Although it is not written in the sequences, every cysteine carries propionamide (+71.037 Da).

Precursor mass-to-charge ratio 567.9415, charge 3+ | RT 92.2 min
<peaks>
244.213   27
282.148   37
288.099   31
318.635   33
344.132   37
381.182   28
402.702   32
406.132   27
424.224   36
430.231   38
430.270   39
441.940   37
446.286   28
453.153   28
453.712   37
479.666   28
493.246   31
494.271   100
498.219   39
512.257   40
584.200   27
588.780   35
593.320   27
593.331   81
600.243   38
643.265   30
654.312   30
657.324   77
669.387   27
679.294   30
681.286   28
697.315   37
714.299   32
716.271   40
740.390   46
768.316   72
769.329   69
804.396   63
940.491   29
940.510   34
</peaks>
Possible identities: {"NNDALDAALFYLSM(ox)K": "probable, 90%"}
Elemental formula: C75H116N18O25S | Calculated mass: 1700.8080 Da | Precursor error: -3.1 ppm | Explained intensity: 35% | Protein: DmX-like protein 2 (DMXL2, Q8TDJ6) | Location: 1660-1674 | Neutral mass: 1700.803 Da | Stretches of unproven order: N1-D6, A8-L9, S13-K15
Fragment annotation:
- 381.18: y3
- 402.70: y6²⁺
- 424.22: internal-LFY
- 494.27: y4
- 593.33: y5-CH4SO
- 643.27: b6
- 657.32: y5
- 714.30: b7
- 768.32: b8-NH3
- 804.40: y6

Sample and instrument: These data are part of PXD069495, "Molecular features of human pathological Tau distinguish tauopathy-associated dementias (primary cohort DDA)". The sample material stems from Homo sapiens. Sample details: material: cerebral cortex; clinical group: chronic traumatic encephalopathy; extract: sarkosyl-insoluble fraction. Proteolytic enzyme: trypsin. Recorded on timsTOF Pro.